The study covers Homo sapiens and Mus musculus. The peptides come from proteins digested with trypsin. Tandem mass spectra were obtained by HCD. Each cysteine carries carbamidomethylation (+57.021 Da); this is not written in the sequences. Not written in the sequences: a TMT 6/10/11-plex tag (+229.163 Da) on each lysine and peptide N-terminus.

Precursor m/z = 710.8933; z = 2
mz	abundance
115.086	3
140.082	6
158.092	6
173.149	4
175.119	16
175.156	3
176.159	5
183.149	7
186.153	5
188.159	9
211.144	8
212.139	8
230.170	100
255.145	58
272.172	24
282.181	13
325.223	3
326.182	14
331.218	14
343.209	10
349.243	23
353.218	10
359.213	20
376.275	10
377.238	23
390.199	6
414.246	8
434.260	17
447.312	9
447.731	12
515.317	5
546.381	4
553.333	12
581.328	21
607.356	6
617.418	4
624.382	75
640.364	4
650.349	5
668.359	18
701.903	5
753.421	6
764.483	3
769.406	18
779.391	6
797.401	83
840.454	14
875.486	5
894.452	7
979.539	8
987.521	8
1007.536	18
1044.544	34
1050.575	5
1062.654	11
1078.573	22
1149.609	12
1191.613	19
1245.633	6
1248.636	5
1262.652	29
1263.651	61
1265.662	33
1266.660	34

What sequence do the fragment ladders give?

From precursor m/z 710.8933 and charge 2+, the neutral mass comes to 1419.772 Da.

y series, read from the C-terminus, beginning at water plus a proton (19.018):
y1 175.119: +156.101 = R
y2 272.172: +97.053 = P
y3 343.209: +71.037 = A
y4 414.246: +71.037 = A
y6 624.382: +210.136 = perhaps L/I + P (order unknown)
y7 753.421: +129.039 = E
y8 840.454: +87.033 = S
y9 987.521: +147.067 = F
y10 1044.544: +57.023 = G
Going from the last y ion to the whole peptide (MH+): 376.24 = F with the terminal +229.16

Stepping through the b ions from the N-terminus, beginning from a proton (1.007):
b1 377.238: +376.231 = F with the terminal +229.16
b2 434.260: +57.022 = G
b3 581.328: +147.068 = F
b4 668.359: +87.031 = S
b5 797.401: +129.042 = E
b6 894.452: +97.051 = P
b7 1007.536: +113.084 = L/I
b8 1078.573: +71.037 = A
b9 1149.609: +71.036 = A
(MH+ - H2O) less the final b ion: 253.16 = perhaps P + R (order unknown)

Record: peptide FGFSEPLAAPR, matched; mass 1419.771 Da, calculated. The steps do not tell L from I, so the letters chosen there are not shown by the ladders.

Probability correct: 99%
Annotation:
* 230.170 = intact tag
* 797.401 = b5
* 624.382 = y6
* 255.145 = y2-NH3
* 1044.544 = y10
* 272.172 = y2
* 377.238 = b1
* 349.243 = a1
* 1078.573 = b8
* 581.328 = b3
* 668.359 = b4
* 769.406 = a5
* 1007.536 = b7
* 434.260 = b2
* 175.119 = y1
* 840.454 = y8
* 326.182 = y3-NH3
* 282.181 = internal PLA
* 1149.609 = b9
* 553.333 = a3
* 343.209 = y3
* 353.218 = internal PLAA
* 987.521 = y9
* 414.246 = y4
* 211.144 = internal PL
* 979.539 = a7
* 894.452 = b6
* 183.149 = internal PL-CO
* 779.391 = b5-H2O
* 158.092 = y1-NH3
* 607.356 = y6-NH3
* 753.421 = y7
* 650.349 = b4-H2O
* 1050.575 = a8
* 640.364 = a4